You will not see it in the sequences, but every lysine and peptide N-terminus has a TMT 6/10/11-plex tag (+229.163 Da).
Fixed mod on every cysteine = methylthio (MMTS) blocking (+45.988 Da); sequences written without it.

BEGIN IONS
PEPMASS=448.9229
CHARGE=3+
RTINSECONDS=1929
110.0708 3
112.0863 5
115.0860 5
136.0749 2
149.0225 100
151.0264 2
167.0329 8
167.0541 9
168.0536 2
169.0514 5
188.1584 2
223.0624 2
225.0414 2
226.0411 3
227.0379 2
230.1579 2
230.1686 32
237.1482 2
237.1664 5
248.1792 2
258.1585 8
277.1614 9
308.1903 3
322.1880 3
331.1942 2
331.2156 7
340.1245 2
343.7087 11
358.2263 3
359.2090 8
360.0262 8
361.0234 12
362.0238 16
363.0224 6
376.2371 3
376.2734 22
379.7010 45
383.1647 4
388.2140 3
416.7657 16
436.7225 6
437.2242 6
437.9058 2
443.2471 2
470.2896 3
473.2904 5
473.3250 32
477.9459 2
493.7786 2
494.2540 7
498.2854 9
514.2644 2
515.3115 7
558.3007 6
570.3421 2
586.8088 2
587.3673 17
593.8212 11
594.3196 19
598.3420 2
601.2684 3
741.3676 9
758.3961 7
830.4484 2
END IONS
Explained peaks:
376.2734 y1+
473.3250 y2+
237.1664 y2++
587.3673 y3+
830.4484 y5+
493.7786 y6++
359.2090 b1+
515.3115 b2+
258.1585 b2++
322.1880 b3++
758.3961 b4+
379.7010 b4++
436.7225 b5++
570.3421 y3-NH3+
498.2854 b2-NH3+
741.3676 b4-NH3+
331.2156 a1+
443.2471 parent-NH3+++
112.0863 imm(R-NH3)
230.1686 whole tag
437.2242 b5++ M+1
Candidate sequences:
- ERQDNPK	99%
Modifications: only the fixed ones | Monoisotopic mass: 1343.7563 Da | Precursor error: -7.0 ppm | Backbone bonds with an ion: 6 of 6 | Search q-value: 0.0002 | Observed mass: 1343.747 Da

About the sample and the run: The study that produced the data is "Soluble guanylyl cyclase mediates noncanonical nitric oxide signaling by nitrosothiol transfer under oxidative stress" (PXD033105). Species in the dataset: Mus musculus and Rattus norvegicus. Protease: trypsin. Spectrometer: Q Exactive HF.